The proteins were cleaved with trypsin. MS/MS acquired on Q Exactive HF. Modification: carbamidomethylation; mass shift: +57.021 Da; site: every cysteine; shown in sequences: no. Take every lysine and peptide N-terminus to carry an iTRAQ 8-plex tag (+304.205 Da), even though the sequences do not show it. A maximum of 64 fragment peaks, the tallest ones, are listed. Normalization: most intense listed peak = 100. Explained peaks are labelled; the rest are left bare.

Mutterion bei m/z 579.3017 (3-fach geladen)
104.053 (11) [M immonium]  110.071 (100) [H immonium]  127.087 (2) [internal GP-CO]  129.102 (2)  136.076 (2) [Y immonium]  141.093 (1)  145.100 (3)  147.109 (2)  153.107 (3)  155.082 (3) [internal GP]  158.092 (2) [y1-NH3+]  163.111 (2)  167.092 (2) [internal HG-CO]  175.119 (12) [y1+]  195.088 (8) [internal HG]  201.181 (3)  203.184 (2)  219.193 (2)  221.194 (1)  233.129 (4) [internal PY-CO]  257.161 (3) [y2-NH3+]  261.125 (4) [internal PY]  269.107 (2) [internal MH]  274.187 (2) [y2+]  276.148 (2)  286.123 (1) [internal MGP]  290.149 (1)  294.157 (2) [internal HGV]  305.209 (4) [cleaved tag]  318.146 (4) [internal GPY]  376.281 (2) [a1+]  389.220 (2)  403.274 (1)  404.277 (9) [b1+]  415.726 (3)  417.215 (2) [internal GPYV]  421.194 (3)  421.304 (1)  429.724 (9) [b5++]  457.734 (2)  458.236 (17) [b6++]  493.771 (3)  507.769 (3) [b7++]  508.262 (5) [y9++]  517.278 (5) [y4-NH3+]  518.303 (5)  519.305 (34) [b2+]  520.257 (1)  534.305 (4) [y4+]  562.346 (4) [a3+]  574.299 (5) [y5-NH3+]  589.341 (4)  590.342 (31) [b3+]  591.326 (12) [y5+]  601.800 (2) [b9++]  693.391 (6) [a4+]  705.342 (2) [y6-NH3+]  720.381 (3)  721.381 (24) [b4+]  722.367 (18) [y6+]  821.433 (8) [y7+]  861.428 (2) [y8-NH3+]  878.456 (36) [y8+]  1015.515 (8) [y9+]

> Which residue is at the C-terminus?
Arginine [R].

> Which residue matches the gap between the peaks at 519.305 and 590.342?
The peaks are 71.037 apart, matching alanine (A) with residue mass 71.037.

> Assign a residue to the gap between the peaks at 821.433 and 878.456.
With a residue mass of 57.021, glycine (G) matches the gap of 57.023.

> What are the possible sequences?
VDAMHGVMGPYVR (99%)

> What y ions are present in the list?
y1, y2, y4, y5, y6, y7, y8 and y9.

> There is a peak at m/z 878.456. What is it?
The ion at m/z 878.456 is y8+, corresponding to the last 8 residues (GVMGPYVR), charge 1+.

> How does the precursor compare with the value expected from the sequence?
Using the theoretical m/z of 579.3024, one obtains an error of -1.1 ppm.